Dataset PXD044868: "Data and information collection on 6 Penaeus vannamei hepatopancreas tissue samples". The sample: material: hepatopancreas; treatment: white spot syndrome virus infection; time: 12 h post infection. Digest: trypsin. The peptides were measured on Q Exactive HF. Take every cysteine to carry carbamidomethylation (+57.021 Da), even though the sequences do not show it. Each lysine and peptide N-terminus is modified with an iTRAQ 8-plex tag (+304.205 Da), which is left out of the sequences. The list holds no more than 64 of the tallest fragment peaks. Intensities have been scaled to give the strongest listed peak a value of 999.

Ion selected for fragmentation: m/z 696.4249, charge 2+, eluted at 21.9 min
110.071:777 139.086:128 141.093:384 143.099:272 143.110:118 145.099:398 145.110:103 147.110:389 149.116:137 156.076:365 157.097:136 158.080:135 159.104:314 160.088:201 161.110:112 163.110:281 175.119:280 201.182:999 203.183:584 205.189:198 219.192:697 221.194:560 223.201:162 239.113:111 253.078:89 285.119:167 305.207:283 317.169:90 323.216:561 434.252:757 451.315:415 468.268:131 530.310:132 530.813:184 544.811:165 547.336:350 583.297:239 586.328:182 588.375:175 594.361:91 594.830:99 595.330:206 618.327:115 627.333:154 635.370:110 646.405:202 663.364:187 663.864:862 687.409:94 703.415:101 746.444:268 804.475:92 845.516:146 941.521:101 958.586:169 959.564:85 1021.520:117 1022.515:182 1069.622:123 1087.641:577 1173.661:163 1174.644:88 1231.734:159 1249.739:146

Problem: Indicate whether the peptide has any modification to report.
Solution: No, none.

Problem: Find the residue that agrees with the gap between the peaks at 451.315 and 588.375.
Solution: The gap amounts to 137.060; the matching residue is histidine (H) at residue mass 137.059.

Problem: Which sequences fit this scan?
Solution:
  EIVGTHK, probability 99%

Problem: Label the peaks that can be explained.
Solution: 110.071 is imm. H, 434.252 is b1, 451.315 is y1, 547.336 is b2, 588.375 is y2, 646.405 is b3, 687.409 is prec-H2O 2+, 703.415 is b4, 746.444 is y4, 804.475 is b5, 845.516 is y5, 941.521 is b6, 958.586 is y6

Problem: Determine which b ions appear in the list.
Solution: b1, b2, b3, b4, b5 and b6.

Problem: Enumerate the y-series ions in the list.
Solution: y1, y2, y4, y5 and y6.